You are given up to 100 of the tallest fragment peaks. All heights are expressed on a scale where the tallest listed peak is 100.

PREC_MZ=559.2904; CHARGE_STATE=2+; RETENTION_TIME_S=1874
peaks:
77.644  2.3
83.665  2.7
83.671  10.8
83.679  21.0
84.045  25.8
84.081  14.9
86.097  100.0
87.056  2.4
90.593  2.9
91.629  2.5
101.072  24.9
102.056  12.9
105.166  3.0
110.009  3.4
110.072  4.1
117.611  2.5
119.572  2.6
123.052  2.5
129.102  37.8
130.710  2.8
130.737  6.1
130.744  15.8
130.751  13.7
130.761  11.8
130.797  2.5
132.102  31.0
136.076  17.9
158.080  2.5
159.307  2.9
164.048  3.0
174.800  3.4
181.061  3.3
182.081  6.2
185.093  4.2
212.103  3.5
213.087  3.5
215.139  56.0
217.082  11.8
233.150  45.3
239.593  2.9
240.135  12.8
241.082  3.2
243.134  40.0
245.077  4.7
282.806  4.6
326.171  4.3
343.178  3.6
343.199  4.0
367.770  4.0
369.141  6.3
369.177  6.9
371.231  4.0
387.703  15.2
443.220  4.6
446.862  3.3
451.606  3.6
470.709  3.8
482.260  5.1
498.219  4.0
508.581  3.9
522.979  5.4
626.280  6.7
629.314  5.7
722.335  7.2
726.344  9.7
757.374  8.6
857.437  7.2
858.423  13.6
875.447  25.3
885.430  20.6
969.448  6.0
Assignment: LEKEEQQTL (99%)
Formula: C47H80N12O19
Theoretical neutral mass: 1116.5663 Da
Bond coverage: 6 of 8
Taxon: Homo sapiens
Fragment ions: imm L/I 86.097, a2 215.139, y2 233.150, b2 243.134, y1 132.102, imm E-H2O 84.045, y7 875.447, imm Q 101.072, b7 885.430, imm K-NH3 84.081, y7-NH3 858.423, imm E 102.056, b6 757.374, y7-H2O 857.437, b8-NH3 969.448, b5 629.314, b4-H2O 482.260, b7²⁺ 443.220, y3-H2O 343.199, b3 371.231

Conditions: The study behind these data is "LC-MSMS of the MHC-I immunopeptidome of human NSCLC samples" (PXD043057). Source species: Homo sapiens. Frozen tumor tissue homogenized in CHAPS lysis buffer; MHC I complexes immunoprecipitated with W6/32 antibody beads, acid-eluted, peptides desalted on C18 stage tips; label-free nanoLC-MS/MS (C18, positive mode) on Q Exactive HF or Orbitrap Exploris 480. The peptides under study were measured in the absence of a protease digestion step.